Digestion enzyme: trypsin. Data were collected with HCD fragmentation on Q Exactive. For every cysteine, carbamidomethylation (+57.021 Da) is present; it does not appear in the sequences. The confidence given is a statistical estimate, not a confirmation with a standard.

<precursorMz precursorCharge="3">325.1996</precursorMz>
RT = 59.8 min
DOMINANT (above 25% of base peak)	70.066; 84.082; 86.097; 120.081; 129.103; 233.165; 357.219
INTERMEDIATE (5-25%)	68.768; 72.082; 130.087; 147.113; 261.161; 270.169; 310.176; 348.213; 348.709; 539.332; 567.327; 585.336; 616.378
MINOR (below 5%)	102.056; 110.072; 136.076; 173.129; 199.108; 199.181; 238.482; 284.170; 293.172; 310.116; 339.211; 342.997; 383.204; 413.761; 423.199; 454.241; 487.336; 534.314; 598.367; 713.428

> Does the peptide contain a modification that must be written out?
No, nothing to report.

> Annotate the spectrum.
147.11 = y1+; 487.34 = y4+; 616.38 = y5+; 713.43 = y6+; 357.22 = y6++; 238.48 = y6+++; 413.76 = y7++; 261.16 = b2+; 129.10 = y1-H2O+; 130.09 = y1-NH3+; 598.37 = y5-H2O+; 348.21 = y6-H2O++; 348.71 = y6-NH3++; 233.17 = a2+; 383.20 = internal PER; 454.24 = internal PERA; 567.33 = internal PERAL; 70.07 = P immonium; 84.08 = K-NH3 immonium; 86.10 = L/I immonium; 102.06 = E immonium; 120.08 = F immonium

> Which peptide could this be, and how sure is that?
FLPERALK
Probability correct: 99%
Other possibilities: none close